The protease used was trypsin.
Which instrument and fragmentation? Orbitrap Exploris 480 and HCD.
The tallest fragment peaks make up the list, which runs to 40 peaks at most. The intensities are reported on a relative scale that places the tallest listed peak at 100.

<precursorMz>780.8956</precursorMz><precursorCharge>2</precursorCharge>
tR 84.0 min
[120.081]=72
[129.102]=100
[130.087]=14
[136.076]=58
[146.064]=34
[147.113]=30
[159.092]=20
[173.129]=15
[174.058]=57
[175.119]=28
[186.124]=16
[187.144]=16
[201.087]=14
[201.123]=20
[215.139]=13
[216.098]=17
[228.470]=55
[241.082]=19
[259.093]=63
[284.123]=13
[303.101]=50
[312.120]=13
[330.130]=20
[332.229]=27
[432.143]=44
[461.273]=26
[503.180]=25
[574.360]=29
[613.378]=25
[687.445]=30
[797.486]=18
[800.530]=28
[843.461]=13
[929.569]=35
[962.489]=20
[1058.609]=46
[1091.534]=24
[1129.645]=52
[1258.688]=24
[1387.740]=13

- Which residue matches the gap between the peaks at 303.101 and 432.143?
  Taking the difference yields 129.042, in agreement with glutamate (E), residue mass 129.043.

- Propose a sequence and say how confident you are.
  (ac)-MEEAEELLLEGKK, probability 0.99

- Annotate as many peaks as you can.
  129.102: y1-H2O, 130.087: y1-NH3, 146.064: a1, 147.113: y1, 174.058: b1, 186.124: internal GK, 201.087: internal EA, 241.082: internal EE-H2O, 259.093: internal EE, 303.101: b2, 312.120: internal EEA-H2O, 330.130: internal EEA, 332.229: y3, 432.143: b3, 461.273: y4, 503.180: b4, 574.360: y5, 687.445: y6, 800.530: y7, 929.569: y8, 1058.609: y9, 1129.645: y10, 1258.688: y11, 1387.740: y12

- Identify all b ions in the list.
  b1, b2, b3 and b4.

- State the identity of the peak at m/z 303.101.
  m/z 303.101, ion b2, the first 2 residues (ME), charge 1+.

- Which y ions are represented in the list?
  y1, y3, y4, y5, y6, y7, y8, y9, y10, y11 and y12.

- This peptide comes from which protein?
  Zinc finger protein 408 (ZNF408, Q9H9D4), residues 1 to 13.